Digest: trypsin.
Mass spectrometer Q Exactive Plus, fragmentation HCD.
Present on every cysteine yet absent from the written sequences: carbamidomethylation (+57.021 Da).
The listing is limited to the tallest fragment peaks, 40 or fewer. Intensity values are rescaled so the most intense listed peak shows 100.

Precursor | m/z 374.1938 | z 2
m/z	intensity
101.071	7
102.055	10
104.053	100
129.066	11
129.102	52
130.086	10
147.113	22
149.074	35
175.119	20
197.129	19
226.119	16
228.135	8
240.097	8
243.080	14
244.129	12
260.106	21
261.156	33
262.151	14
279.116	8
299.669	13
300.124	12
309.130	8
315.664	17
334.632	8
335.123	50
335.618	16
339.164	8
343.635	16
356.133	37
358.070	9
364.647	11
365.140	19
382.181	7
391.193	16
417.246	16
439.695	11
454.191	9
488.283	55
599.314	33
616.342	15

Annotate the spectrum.
Imm-M 104.053 | y5 488.283 | y1-H2O 129.102 | y2 261.156 | y6-NH3 599.314 | y1 147.113 | b2 260.106 | y4 417.246 | y6 616.342 | b2-NH3 243.080 | y2-NH3 244.129 | internal-AG 129.066 | y1-NH3 130.086 | internal-AGV 228.135 | Imm-Q 101.071

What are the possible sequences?
MQAGVNK [almost certain, 99%]

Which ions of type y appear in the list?
y1, y2, y4, y5 and y6.

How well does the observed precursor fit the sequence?
Theory gives m/z 374.1945; the error is then -2.0 ppm.

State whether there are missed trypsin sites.
No, none.